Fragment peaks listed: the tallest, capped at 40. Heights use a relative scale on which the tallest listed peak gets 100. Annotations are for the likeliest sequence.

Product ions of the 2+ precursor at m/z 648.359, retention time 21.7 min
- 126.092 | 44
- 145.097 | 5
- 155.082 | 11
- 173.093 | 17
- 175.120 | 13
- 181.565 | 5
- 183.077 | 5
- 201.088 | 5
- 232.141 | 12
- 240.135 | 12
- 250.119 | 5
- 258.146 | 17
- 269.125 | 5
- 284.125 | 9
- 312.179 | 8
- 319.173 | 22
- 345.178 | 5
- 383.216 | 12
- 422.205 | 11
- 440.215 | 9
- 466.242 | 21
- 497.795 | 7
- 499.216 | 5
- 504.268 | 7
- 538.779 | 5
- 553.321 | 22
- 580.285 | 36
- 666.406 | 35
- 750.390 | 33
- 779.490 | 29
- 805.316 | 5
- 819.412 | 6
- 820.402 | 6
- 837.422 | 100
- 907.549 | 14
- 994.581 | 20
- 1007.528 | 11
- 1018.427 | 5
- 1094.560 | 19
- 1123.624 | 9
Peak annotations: imm K(ac)-NH3 = 126.092, y(5) = 666.406, y(6) = 779.490, y(4) = 553.321, y(8) = 994.581, b(2) = 173.093, y(7) = 907.549, y(1) = 175.120, y(3) = 383.216, b(2)-H2O = 155.082, y(9) = 1123.624, b(3)-H2O = 284.125, y(2) = 312.179, y(8)²⁺ = 497.795, a(2) = 145.097, b(5)-H2O = 499.216
Putative IDs:
  ATESQIIK[Acetyl]AHR (prob. 99%)
Elemental formula: C55H94N18O18; Monoisotopic mass: 1294.6993 Da; Bond coverage: 9 of 10; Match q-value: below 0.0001; From protein: Zuotin (ZUO1, P32527); Residues: 111-121; Precursor neutral mass: 1294.703 Da; Order not fixed by the main ion series: A1-T2

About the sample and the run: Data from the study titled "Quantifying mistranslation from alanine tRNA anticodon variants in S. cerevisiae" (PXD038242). Origin (species): Saccharomyces cerevisiae. Conditions of this sample: material: cells; medium: medium lacking leucine and uracil. The protein sample was treated with trypsin for digestion. Fragment spectra were generated by HCD and measured on Orbitrap Eclipse.